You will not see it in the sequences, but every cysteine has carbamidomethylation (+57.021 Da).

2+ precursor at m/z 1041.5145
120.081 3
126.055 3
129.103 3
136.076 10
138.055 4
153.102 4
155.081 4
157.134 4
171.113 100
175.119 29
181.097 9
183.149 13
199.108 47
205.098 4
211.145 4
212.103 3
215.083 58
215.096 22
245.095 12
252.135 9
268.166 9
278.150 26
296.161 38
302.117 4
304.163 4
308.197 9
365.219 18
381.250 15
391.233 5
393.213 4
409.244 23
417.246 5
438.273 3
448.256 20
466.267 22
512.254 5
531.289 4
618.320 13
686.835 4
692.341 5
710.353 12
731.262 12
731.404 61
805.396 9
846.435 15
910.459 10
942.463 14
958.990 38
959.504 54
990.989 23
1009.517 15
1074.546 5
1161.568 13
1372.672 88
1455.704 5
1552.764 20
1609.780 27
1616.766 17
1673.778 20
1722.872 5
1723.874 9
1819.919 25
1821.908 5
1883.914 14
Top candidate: TPPLGPM(ox)PNSDIDLSNLER 99%
Mods: oxidation on M7
Monoisotopic mass: 2081.0099 Da
Precursor error: +2.2 ppm
Share of listed intensity explained: 81%
Bonds covered: 15 of 18
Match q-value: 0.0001
Protein's organism: Homo sapiens
Precursor neutral mass: 2081.014 Da
Residues whose order the peaks leave open: P6-M7, P8-N9, D11-I12
Peak assignments:
171.113  a2
1372.672  y12
731.404  y6
199.108  b2
958.990  y18-64^2
296.161  b3
175.119  y1
1609.780  y15-64
278.150  b3-18
1819.919  y17-64
409.244  b4
990.989  y18^2
466.267  b5
1673.778  y15
448.256  b5-18
1552.764  y14-64
365.219  internal PPLG
1616.766  y14
846.435  y7
1009.517  parent-64^2
381.250  a4
942.463  y17^2
1883.914  y17
1161.568  y10
183.149  internal PL-28
618.320  y5
710.353  b7
245.095  internal PM(ox)
910.459  y17-64^2
181.097  b2-18
308.197  internal PPL
268.166  a3
1723.874  y16-64 iso1
1722.872  y16-64
512.254  internal PLGPM(ox)
692.341  b7-18
1455.704  y13-64
391.233  b4-18
1074.546  y9
417.246  y3
531.289  y4
155.081  internal GP
302.117  internal GPM(ox)
686.835  y12^2
211.145  internal PL
304.163  y2
212.103  internal PN
438.273  a5

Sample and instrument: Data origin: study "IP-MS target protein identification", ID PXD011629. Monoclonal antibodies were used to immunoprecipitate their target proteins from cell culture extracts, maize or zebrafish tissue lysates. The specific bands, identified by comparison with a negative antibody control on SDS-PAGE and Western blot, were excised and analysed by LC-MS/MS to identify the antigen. Digestion: trypsin. Fragmentation method: HCD.